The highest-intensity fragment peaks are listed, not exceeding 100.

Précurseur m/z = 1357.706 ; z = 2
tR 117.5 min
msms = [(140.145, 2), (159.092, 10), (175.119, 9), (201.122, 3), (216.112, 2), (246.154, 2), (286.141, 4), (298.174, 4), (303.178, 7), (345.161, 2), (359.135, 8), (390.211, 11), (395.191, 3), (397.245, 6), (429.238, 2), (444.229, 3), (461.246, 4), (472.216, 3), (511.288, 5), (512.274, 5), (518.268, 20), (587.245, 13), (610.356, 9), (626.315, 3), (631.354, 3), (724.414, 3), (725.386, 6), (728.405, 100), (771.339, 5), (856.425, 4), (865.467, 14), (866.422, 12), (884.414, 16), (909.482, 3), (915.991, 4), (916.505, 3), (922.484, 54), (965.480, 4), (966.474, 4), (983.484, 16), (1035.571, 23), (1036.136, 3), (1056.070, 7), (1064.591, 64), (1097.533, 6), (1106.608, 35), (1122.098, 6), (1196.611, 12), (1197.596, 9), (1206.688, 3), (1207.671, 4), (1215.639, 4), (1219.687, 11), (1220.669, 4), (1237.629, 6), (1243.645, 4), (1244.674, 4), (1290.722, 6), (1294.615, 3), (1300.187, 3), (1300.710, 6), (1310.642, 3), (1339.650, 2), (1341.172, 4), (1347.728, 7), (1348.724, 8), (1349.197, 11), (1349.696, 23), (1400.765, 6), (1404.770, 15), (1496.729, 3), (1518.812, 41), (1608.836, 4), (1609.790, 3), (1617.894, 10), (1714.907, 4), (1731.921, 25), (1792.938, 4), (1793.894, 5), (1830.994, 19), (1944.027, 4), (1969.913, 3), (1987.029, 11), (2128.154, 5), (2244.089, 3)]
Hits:
* DLGWDPSIVNVNGGAIAIGHPIGASGAR	almost certain, 99%
Elemental formula: C119H188N36O37
Calculated mass: 2713.3936 Da
Share of listed intensity explained: 85%
Bonds covered: 26 of 27
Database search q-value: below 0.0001
Labelled peaks: 159.092 (W immonium), 175.119 (y_1), 201.122 (a_2), 246.154 (y_2), 286.141 (b_3), 298.174 (PSI internal), 303.178 (y_3), 359.135 (GWD internal), 390.211 (y_4), 397.245 (PSIV internal), 461.246 (y_5), 472.216 (b_4), 511.288 (PSIVN internal), 518.268 (y_6), 587.245 (b_5), 610.356 (PSIVNV internal), 631.354 (y_7), 728.405 (y_8), 771.339 (b_7), 856.425 (a_8), 865.467 (y_9), 884.414 (b_8), 915.991 (y_20++), 922.484 (y_10), 965.480 (b_9-H2O), 983.484 (b_9), 1035.571 (y_11), 1056.070 (y_23-NH3++), 1064.591 (y_23++), 1097.533 (b_10), 1106.608 (y_12), 1122.098 (y_24++), 1196.611 (b_11), 1197.596 (b_25-H2O++), 1219.687 (y_13), 1243.645 (y_26++), 1290.722 (y_14), 1300.187 (y_27++), 1310.642 (b_12), 1347.728 (y_15), 1348.724 (precursor-H2O++), 1349.197 (precursor-NH3++), 1349.696 (precursor-NH3++ 13C), 1404.770 (y_16), 1518.812 (y_17), 1617.894 (y_18), 1714.907 (y_19-NH3), 1731.921 (y_19), 1792.938 (b_18), 1830.994 (y_20), 1987.029 (b_20), 2128.154 (y_23)

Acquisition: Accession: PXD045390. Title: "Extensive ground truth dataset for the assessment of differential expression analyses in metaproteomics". Digested with trypsin. Recorded with HCD fragmentation (instrument: Orbitrap Exploris 480).